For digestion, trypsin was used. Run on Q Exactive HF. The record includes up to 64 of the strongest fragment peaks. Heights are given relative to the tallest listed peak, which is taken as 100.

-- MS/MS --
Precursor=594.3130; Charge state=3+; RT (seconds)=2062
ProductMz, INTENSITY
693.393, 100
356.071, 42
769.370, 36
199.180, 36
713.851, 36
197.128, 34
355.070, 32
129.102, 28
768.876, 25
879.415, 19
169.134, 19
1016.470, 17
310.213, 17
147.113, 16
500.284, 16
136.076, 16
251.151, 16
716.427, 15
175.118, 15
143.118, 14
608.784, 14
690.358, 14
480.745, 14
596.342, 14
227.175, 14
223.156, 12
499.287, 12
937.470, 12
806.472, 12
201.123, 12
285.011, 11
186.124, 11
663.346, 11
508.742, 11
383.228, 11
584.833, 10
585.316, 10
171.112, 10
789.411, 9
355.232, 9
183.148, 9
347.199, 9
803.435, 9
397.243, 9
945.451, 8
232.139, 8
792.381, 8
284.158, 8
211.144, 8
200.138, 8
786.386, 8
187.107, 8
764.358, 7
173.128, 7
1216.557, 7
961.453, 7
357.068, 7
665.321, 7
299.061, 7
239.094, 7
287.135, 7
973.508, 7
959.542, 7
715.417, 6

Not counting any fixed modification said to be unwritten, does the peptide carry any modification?
Modifications to report: none.

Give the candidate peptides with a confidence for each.
IIQPIAEHSEYPVER
Conf.: almost certain, 99%

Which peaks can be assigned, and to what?
136.076 imm Y, 175.118 y_1, 199.180 a_2, 227.175 b_2, 287.135 y_2-17, 355.232 b_3, 500.284 y_4, 508.742 y_8(2+), 608.784 y_10(2+), 663.346 y_5, 665.321 y_11(2+), 713.851 y_12(2+), 768.876 y_13-18(2+), 769.370 y_13-17(2+), 792.381 y_6, 879.415 y_7, 1016.470 y_8, 1216.557 y_10

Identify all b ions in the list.
b2 and b3.

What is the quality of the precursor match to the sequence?
Error +0.9 ppm vs. calculated m/z 594.3125.

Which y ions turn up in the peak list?
y1, y4, y5, y6, y7, y8, y10, y11 and y12.